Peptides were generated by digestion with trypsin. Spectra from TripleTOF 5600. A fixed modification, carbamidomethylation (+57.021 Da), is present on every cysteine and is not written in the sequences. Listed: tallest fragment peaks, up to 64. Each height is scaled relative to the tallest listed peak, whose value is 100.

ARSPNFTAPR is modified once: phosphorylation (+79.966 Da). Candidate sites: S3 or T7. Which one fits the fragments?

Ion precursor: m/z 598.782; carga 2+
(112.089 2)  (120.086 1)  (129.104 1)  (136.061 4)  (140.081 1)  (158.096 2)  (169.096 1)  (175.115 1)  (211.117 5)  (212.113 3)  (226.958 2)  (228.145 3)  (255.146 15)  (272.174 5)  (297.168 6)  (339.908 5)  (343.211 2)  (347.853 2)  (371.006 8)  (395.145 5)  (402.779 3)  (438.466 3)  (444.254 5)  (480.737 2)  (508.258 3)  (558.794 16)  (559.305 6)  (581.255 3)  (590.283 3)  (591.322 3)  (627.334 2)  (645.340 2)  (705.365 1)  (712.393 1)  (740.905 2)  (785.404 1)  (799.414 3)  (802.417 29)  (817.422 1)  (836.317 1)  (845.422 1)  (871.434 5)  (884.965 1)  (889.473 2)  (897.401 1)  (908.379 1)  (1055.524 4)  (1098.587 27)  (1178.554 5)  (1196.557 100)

The answer is S3, corresponding to ARS[Phospho]PNFTAPR. It is S3, and not T7, that fits b3 at 395.145, y4 at 444.254 and y7 at 802.417.

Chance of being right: 99%
Ion assignments: y2 272.174, y3 343.211, y4 444.254, y5 591.322, y6 705.365, y7 802.417, b2 228.145, b3 395.145, y2-NH3 255.146, y8-H3PO4 871.434, b2-NH3 211.117, b3-H3PO4 297.168, b5-H3PO4 508.258, parent 1196.557